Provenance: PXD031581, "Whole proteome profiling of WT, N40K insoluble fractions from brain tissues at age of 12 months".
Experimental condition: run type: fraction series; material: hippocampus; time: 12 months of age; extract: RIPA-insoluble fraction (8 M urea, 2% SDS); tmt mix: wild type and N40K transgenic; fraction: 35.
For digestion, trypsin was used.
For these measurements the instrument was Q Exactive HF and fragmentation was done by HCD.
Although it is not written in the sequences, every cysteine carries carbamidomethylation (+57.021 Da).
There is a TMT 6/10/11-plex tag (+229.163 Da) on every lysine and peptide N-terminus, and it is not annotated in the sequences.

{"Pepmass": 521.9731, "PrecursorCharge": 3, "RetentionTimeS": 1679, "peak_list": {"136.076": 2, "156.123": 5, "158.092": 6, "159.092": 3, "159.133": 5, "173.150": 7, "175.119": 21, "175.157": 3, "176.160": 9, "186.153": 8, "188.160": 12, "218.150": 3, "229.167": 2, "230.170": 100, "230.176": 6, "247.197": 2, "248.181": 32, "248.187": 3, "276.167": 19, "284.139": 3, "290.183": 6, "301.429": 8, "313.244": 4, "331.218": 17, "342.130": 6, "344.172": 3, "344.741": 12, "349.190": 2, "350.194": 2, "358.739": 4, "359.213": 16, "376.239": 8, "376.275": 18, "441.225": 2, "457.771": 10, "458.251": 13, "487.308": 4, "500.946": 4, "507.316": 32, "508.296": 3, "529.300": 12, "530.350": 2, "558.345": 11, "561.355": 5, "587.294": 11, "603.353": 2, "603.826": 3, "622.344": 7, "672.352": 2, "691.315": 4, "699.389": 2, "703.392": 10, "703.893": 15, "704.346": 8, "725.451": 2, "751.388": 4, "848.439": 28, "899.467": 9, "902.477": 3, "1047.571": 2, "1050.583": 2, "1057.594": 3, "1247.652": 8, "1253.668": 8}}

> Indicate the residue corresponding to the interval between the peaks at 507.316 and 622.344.
Observed 115.028, residue mass 115.027, matched to aspartate (D).

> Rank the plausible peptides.
EKPEDMK (confidence 99%)

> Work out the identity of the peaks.
230.17 is whole tag, 507.32 is y(2)+, 848.44 is y(5)+, 376.28 is y(1)+, 331.22 is a(1)+, 359.21 is b(1)+, 529.30 is b(5)++, 622.34 is y(3)+, 342.13 is internal PED, 751.39 is y(4)+, 358.74 is b(2)++, 1057.59 is b(5)+, 603.35 is y(6)++, 699.39 is internal KPED